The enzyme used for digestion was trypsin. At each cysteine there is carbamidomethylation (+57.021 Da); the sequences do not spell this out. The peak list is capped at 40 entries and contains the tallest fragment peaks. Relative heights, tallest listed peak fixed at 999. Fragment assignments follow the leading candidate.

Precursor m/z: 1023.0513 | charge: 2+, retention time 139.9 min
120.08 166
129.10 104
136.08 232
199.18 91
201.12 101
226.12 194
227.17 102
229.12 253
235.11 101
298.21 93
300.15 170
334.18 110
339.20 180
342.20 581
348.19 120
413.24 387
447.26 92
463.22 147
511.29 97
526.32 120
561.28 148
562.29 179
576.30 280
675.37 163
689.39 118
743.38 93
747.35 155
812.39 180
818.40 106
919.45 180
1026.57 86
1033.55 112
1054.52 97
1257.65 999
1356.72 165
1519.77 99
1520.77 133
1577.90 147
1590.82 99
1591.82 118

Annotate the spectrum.
y5 (561.28); y7 (818.40); y8 (919.45); y11 (1257.65); y12 (1356.72); y13 (1519.77); y14 (1590.82); b2 (229.12); b3 (342.20); b5 (526.32); b6 (689.39); y1-18 (129.10); a2 (201.12); internal-LI-28 (199.18); internal-PQ (226.12); internal-LI (227.17); internal-AY (235.11); internal-LIA (298.21); internal-LEG (300.15); internal-AYV (334.18); internal-PQI (339.20); internal-IAY (348.19); internal-DLIA (413.24); internal-IAYV (447.26); internal-PQITA (511.29); imm. Y (136.08); y13 iso1 (1520.77); y14 iso1 (1591.82)

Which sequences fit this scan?
LDLIAYVPQITAWDLEGK
Confidence in the match: confident
Alternatives: none